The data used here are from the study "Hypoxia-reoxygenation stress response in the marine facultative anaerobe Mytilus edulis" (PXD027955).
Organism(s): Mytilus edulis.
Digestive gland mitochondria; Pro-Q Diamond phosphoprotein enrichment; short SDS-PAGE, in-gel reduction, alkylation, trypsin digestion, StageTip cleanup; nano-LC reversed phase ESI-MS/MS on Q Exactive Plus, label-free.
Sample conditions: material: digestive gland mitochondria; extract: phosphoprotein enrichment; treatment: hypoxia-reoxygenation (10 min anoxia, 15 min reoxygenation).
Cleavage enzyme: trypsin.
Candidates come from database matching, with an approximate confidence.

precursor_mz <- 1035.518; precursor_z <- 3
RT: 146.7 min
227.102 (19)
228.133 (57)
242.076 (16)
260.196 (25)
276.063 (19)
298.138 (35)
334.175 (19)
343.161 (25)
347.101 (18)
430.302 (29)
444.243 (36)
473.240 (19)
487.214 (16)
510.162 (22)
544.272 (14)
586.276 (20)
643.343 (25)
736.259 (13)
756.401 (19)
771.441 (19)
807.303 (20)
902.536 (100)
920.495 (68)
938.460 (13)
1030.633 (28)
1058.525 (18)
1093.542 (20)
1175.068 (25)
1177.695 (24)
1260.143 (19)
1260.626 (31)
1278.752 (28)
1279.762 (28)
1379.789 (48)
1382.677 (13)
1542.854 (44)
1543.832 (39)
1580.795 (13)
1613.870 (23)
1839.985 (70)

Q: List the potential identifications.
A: NLDSGVGLYAC[Carbamidomethyl]DPEAYTTFKPLFDAVIK (confident, 99%)

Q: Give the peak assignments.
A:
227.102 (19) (internal-PE)
228.133 (57) (b(2))
242.076 (16) (?)
260.196 (25) (y(2))
276.063 (19) (internal-C[Carbamidomethyl]D)
298.138 (35) (internal-PEA)
334.175 (19) (internal-GLY)
343.161 (25) (b(3))
347.101 (18) (internal-AC[Carbamidomethyl]D)
430.302 (29) (y(4))
444.243 (36) (?)
473.240 (19) (internal-PLFD)
487.214 (16) (b(5))
510.162 (22) (internal-YAC[Carbamidomethyl]D)
544.272 (14) (internal-PLFDA)
586.276 (20) (b(6))
643.343 (25) (internal-PLFDAV)
736.259 (13) (?)
756.401 (19) (?)
771.441 (19) (?)
807.303 (20) (?)
902.536 (100) (y(8))
920.495 (68) (y(16)^2)
938.460 (13) (?)
1030.633 (28) (y(9))
1058.525 (18) (?)
1093.542 (20) (y(19)^2)
1175.068 (25) (y(20)^2)
1177.695 (24) (y(10))
1260.143 (19) (y(22)^2)
1260.626 (31) (?)
1278.752 (28) (y(11))
1279.762 (28) (y(11) M+1)
1379.789 (48) (y(12))
1382.677 (13) (?)
1542.854 (44) (y(13))
1543.832 (39) (?)
1580.795 (13) (?)
1613.870 (23) (y(14))
1839.985 (70) (y(16))

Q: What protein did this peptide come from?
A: E2.7.3.3 (MEDL_17600, A0A8S3R8F7), residues 57 to 84.

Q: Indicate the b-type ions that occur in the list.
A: b2, b3, b5 and b6.